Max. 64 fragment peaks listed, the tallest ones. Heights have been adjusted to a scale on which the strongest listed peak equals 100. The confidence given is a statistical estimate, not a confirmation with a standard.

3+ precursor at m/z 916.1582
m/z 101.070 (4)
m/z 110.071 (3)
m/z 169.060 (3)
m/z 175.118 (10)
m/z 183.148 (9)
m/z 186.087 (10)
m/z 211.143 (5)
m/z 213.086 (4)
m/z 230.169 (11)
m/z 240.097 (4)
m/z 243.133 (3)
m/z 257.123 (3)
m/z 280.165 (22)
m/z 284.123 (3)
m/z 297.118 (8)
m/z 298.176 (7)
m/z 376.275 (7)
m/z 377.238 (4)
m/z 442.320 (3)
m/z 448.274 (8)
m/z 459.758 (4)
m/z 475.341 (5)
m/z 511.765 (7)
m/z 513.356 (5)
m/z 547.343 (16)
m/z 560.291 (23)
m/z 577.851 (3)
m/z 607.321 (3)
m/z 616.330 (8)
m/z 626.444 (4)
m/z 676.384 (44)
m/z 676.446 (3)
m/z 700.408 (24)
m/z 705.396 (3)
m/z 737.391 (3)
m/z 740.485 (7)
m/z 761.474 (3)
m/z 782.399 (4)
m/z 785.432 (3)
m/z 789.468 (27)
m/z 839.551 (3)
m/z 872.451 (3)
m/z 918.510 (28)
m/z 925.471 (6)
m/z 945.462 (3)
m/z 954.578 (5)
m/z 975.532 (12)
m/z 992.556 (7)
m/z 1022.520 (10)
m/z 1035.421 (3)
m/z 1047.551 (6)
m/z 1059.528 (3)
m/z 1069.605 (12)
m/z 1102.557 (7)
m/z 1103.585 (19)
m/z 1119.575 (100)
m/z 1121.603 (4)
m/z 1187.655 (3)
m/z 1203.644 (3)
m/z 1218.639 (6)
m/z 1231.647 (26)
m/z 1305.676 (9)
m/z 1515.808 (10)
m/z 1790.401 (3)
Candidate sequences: {"(tmt)-FAVELEGQQPLSVPPSTNSVVYR": "99%"}
Formula: C121[13C]4H197N30[15N]O38
Calculated mass: 2745.4540 Da
Error: -0.5 ppm
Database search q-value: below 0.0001
From protein: Multifunctional fusion protein (ALDH4A1, A0ABI7YPM2)
Protein positions: 176-198
Taxon: Felis catus
Neutral mass: 2745.453 Da
Peak annotations: 1119.58 y10; 676.38 b4; 918.51 b6; 789.47 b5; 1231.65 b9; 560.29 y10^2+; 280.17 internal PLS-H2O; 1103.59 b8; 547.34 b3; 975.53 b7; 230.17 tag ion; 1515.81 y14; 186.09 internal GQ; 1022.52 y9; 175.12 y1; 183.15 internal PL-CO; 1305.68 y12; 448.27 b2; 511.77 y9^2+; 1102.56 y10-NH3; 298.18 internal PLS; 925.47 y8; 1218.64 y11; 211.14 internal PL; 101.07 Imm-Q; 377.24 b1; 761.47 a5; 243.13 internal EL; 737.39 y6; 257.12 internal QQ

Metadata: Origin (species): Felis catus. Recorded for this sample: material: kidney cortex. The proteins underwent trypsin digestion. The peptides were measured on Orbitrap Fusion Lumos.